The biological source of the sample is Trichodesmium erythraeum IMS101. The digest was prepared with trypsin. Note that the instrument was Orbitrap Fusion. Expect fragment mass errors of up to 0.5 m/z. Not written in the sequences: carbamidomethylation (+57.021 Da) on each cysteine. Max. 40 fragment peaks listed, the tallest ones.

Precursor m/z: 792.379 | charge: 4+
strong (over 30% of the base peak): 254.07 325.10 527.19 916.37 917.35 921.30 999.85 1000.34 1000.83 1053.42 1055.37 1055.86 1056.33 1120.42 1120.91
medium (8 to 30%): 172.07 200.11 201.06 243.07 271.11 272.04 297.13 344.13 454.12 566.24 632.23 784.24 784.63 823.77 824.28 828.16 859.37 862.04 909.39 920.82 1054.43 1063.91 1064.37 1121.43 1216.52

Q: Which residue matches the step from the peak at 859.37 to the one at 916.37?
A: The spacing comes out at 57.00. That corresponds to glycine (G), residue mass 57.02.

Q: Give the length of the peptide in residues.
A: A total of 29 residues.

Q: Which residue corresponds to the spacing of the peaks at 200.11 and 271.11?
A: The two peaks differ by 71.00; this matches alanine (A), residue mass 71.04.

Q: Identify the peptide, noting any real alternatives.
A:
* QAAAELTNQLQSAGHSVDEYHGNLNQSQR, probability 0.99

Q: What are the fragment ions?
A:
632.23 → y5
859.37 → y7
916.37 → y8
1053.42 → y9
527.19 → y9^2+
1216.52 → y10
823.77 → y14^2+
921.30 → y16^2+
1000.34 → y18^2+
1064.37 → y19^2+
1120.91 → y20^2+
828.16 → y22^3+
862.04 → y23^3+
200.11 → b2
271.11 → b3
254.07 → b3-NH3
325.10 → b4-NH3
454.12 → b5-NH3
566.24 → b6-H2O
909.39 → b9-H2O
172.07 → a2
243.07 → a3
917.35 → y8 13C
1054.43 → y9 13C